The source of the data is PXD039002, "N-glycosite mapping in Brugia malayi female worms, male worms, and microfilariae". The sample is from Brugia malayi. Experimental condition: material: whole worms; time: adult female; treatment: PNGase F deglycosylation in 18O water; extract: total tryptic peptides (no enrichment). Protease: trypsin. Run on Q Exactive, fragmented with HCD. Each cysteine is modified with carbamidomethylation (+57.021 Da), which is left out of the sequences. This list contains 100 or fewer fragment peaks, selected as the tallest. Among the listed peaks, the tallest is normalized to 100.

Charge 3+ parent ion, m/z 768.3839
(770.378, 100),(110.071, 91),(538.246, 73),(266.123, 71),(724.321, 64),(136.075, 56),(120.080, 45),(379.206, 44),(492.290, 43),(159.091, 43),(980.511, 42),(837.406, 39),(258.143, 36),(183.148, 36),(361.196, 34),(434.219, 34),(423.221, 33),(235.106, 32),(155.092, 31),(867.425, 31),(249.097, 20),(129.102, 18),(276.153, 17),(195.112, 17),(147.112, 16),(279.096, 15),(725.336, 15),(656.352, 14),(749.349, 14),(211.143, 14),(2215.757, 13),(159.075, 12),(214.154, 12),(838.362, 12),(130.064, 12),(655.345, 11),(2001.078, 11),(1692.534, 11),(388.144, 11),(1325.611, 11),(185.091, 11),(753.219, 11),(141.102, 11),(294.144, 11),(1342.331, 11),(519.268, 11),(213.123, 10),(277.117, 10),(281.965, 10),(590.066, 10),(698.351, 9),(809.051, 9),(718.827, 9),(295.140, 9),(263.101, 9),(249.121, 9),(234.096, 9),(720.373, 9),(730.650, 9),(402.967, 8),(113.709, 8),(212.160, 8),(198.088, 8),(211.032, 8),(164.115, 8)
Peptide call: HQLIYDPIGTNDVIWN[Deamidated]FEK
How sure: 99%
Next best: none in contention
Modifications: deamidation on N16; Formula: C107H155N25O32; Error: +1.2 ppm; Explained intensity: 76%; Bonds covered: 14 of 18; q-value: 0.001; Observed mass: 2302.130 Da; Order taken from the database: H1-Q2, T10-V13
Matched peaks:
770.378  b6
110.071  Imm-H
538.246  y4
266.123  b2
724.321  y5
136.075  Imm-Y
120.080  Imm-F
379.206  b3
492.290  b4
159.091  Imm-W
980.511  b8
837.406  y6
258.143  y2-H2O
183.148  int PI-CO
361.196  b3-H2O
434.219  b7²⁺
423.221  y3
235.106  int N[Deamidated]F-CO
867.425  b7
249.097  b2-NH3
129.102  y1-H2O
276.153  y2
147.112  y1
279.096  int YD
211.143  int PI
159.075  int GT
130.064  y2-NH3²⁺
655.345  b5
388.144  int GTND
519.268  b9²⁺
277.117  int FE
263.101  int N[Deamidated]F
249.121  int FE-CO